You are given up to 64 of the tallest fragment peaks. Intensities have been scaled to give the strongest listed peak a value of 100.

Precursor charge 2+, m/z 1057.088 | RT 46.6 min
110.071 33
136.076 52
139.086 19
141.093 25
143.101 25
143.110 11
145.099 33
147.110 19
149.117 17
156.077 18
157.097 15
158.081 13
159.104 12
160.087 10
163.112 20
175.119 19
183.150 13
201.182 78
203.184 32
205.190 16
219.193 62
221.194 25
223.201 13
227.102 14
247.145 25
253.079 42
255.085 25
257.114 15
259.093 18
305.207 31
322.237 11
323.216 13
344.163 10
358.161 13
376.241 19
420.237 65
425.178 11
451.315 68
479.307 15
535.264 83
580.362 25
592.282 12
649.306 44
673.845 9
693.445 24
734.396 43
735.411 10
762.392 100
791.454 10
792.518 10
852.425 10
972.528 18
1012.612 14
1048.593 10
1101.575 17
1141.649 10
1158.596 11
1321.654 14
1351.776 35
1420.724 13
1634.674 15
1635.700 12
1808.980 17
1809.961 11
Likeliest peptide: (itraq8)-DDGGLPIEGYVIEK(itraq8) - 0.99
Chemical formula: C81[13C]14H153N21[15N]2O30
Monoisotopic mass: 2112.1564 Da
Share of listed intensity explained: 42%
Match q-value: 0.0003
Protein match: Projectin (C7M84_009913, A0A423T5T3)
Position in protein: 572-585
Protein's organism: Penaeus vannamei
Stretches of unproven order: P6-I7
Annotated peaks:
762.392	b5
535.264	b2
451.315	y1
420.237	b1
136.076	immonium Y
649.306	b4
734.396	a5
1351.776	y9
580.362	y2
693.445	y3
972.528	b7
1101.575	b8
1321.654	b10
1012.612	y6
1420.724	b11
592.282	b3
1158.596	b9
792.518	y4
1141.649	y7

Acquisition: The sample was taken from Penaeus vannamei. Recorded for this sample: material: hepatopancreas; treatment: white spot syndrome virus infection; time: 12 h post infection. The sample was digested using trypsin. Spectra from Q Exactive HF.